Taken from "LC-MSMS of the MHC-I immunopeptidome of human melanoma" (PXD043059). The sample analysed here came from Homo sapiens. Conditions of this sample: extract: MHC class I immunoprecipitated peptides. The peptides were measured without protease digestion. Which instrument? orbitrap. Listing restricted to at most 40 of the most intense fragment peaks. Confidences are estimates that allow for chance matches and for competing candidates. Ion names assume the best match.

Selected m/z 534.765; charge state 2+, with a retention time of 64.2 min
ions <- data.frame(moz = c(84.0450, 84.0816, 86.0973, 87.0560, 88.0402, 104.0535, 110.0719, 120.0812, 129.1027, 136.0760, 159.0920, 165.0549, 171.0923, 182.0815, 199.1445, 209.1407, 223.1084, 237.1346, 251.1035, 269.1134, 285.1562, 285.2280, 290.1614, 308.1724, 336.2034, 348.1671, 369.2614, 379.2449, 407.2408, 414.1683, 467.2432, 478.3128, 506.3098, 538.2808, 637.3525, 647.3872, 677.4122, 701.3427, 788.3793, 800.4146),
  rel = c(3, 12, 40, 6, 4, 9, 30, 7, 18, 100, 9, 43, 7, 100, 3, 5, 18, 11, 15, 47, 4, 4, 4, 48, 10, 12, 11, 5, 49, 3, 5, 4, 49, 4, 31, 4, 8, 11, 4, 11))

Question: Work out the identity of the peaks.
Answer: 182.0815 y1 +Y; 269.1134 y2 +S; 308.1724 b3 +AVH; 407.2408 b4 +V; 506.3098 b5 +V; 637.3525 b6 +M; 800.4146 b7 +Y; 251.1035 y2-18; 414.1683 y3-18; 290.1614 b3-18; 379.2449 a4; 478.3128 a5; 199.1445 internal VV; 209.1407 internal VH-28; 237.1346 internal VH; 336.2034 internal VHV; 467.2432 internal HVVM; 104.0535 imm M; 110.0719 imm H; 136.0760 imm Y

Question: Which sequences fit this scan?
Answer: AVHVVMYSY [0.99]